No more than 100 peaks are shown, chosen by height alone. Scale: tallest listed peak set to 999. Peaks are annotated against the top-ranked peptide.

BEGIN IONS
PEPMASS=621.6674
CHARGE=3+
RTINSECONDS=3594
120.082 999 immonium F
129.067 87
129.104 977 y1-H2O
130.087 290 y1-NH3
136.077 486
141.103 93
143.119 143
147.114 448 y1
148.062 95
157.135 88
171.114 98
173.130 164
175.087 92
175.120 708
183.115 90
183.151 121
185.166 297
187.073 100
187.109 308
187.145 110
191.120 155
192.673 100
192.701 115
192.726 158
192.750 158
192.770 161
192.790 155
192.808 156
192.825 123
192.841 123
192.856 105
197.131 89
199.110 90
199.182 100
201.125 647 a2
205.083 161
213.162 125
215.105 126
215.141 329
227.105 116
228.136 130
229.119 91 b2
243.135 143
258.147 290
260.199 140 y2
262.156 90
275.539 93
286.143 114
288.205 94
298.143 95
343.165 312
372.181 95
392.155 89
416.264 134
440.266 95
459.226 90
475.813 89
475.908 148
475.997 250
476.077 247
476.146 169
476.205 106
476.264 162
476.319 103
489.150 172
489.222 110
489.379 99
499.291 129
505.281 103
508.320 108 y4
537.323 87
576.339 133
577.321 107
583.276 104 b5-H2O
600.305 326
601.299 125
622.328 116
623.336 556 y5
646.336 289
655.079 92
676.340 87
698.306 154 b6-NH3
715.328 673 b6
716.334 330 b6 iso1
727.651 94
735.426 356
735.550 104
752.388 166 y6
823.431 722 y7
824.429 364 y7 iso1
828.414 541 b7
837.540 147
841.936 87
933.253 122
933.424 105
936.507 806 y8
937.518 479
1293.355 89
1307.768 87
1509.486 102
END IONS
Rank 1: DIKDENIVIAEDFTIK (prob. 99%)
Mods: none | Mass error: +7.0 ppm | Protein: PAS domain-containing serine/threonine-protein kinase (PASK, Q96RG2) | Position in protein: 1128-1143 | Species: Homo sapiens | Residues the ladder does not order: D1-I2, K3-N6, F13-T14

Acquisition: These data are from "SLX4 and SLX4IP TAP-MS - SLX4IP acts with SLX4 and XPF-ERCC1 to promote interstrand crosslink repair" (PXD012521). The sample derives from Homo sapiens. Sample conditions: strain: HEK293T; material: cells; genotype: stable expression of C-terminal SFB-tagged SLX4IP; treatment: untreated; extract: tandem affinity purification (streptavidin and S-protein beads). Peptides were produced with trypsin as the protease. Acquired on Q Exactive with HCD.